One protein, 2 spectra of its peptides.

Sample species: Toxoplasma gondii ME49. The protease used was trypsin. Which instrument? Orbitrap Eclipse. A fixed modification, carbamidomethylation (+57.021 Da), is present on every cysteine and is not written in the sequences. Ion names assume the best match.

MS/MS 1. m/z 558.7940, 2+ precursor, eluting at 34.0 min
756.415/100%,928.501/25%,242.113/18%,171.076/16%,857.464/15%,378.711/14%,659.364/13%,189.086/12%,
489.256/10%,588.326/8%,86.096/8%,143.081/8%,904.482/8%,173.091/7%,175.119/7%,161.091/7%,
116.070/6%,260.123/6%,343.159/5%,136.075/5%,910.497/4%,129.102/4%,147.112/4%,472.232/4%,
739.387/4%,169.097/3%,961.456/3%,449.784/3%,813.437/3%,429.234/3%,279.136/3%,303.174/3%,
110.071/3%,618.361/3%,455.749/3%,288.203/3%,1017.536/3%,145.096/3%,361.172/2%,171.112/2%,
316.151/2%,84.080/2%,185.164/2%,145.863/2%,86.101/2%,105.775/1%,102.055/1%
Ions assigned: y6 = 756.42; y8 = 928.50; b3-H2O = 242.11; b2-H2O = 171.08; y7 = 857.46; y6²⁺ = 378.71; y5 = 659.36; b2 = 189.09; y3 = 489.26; y4 = 588.33; internal-TA = 173.09; y1 = 175.12; a2 = 161.09; b3 = 260.12; b4-H2O = 343.16; y8-H2O = 910.50; y3-NH3 = 472.23; y6-NH3 = 739.39; internal-PA = 169.10; y7²⁺ = 429.23; y2 = 303.17; y8-H2O²⁺ = 455.75; internal-TA-CO = 145.10; b4 = 361.17; internal-AV = 171.11
Call: STATPAVWQR (99%)

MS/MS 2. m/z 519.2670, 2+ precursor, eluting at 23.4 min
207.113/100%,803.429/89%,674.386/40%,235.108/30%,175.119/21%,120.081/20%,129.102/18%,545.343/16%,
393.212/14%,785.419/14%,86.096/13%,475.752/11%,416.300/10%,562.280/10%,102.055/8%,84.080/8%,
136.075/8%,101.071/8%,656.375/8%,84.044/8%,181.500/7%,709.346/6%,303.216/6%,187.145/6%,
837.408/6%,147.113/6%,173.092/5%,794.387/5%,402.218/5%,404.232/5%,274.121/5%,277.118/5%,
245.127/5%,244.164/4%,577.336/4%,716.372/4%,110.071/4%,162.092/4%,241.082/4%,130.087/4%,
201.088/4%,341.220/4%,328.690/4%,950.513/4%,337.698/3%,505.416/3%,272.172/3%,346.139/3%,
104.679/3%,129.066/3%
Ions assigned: a2 = 207.11; y6 = 803.43; y5 = 674.39; b2 = 235.11; y1 = 175.12; immonium F = 120.08; y4 = 545.34; y6-H2O²⁺ = 393.21; y6-H2O = 785.42; immonium L/I = 86.10; y7²⁺ = 475.75; y3 = 416.30; immonium E = 102.06; immonium K-NH3 = 84.08; y5-H2O = 656.38; immonium E-H2O = 84.04; y2 = 303.22; y6²⁺ = 402.22; internal-FE = 277.12; y5-H2O²⁺ = 328.69; y5²⁺ = 337.70; b3-H2O = 346.14
Call: SFEEELKR (99%)

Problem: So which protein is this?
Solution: Pyruvate dehydrogenase E1 component subunit alpha (PDHE1A, S8ENF7).

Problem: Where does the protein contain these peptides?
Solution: STATPAVWQR (445-454), SFEEELKR (528-535).

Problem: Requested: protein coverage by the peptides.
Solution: covered=18; length=635 residues; coverage=3%